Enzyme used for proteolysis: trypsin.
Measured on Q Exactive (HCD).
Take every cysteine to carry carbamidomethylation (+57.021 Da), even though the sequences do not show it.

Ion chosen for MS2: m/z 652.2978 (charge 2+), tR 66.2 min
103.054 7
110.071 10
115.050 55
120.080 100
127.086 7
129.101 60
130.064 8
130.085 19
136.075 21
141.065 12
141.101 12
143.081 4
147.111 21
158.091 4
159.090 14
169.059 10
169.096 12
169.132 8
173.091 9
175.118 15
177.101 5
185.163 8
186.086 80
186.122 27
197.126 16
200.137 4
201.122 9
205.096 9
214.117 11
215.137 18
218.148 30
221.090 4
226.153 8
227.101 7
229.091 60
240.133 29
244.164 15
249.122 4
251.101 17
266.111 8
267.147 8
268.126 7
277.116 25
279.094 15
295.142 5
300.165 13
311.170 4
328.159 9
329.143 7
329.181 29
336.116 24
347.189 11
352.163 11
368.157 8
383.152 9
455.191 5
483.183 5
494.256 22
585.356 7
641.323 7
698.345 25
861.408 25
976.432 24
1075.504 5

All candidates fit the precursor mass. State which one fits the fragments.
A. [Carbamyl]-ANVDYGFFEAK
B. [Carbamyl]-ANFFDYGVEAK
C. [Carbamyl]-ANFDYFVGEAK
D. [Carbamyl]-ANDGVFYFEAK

A, sequence [Carbamyl]-ANVDYGFFEAK.

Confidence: 85%
Peak assignments:
mz,ion
115.05,b1
120.08,Imm-F
129.10,y1-H2O
130.09,y1-NH3
136.08,Imm-Y
147.11,y1
177.10,internal GF-CO
186.12,internal NV-CO
200.14,y2-H2O
201.12,y2-NH3
205.10,internal GF
214.12,internal NV
218.15,y2
221.09,internal YG
229.09,b2
249.12,internal FE-CO
251.10,internal DY-CO
267.15,internal FF-CO
277.12,internal FE
279.09,internal DY
295.14,internal FF
300.17,a3
328.16,b3
329.14,internal NVD
329.18,y3-H2O
336.12,internal DYG
347.19,y3
352.16,internal GFF
368.16,internal YGF
483.18,internal DYGF
494.26,y4
641.32,y5
698.35,y6
861.41,y7
976.43,y8
1075.50,y9